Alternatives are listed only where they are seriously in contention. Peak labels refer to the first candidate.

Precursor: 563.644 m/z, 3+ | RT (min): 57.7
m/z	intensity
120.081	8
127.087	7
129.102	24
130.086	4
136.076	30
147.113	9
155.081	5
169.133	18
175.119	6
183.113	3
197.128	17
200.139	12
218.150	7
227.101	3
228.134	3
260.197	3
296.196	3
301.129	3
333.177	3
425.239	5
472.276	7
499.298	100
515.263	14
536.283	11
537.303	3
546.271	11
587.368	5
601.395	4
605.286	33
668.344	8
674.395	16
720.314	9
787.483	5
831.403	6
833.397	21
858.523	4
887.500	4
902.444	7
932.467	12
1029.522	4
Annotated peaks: 147.113 [y1 +K] | 587.368 [y5] | 674.395 [y6 +S] | 787.483 [y7 +L] | 858.523 [y8 +A] | 537.303 [b5] | 668.344 [b6 +M] | 831.403 [b7 +Y] | 902.444 [b8 +A] | 129.102 [y1-H2O] | 130.086 [y1-NH3] | 155.081 [b3-H2O²⁺] | 136.076 [immonium Y]
Suggested sequence: (-17.03)-QSKPIMYALSNAVRK
Match confidence: firm, 99%
Mods: cyclisation to pyroglutamate on the N-terminus
Elemental formula: C75H125N21O21S
Intensity explained: 27%
Bond coverage: 7 of 14
Organism: Dicentrarchus labrax

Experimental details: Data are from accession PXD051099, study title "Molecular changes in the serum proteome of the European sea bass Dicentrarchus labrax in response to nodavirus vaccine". Biological source: Dicentrarchus labrax. Recorded for this sample: material: blood serum. Digestion was done with trypsin. Mass spectrometer: Orbitrap Exploris 480.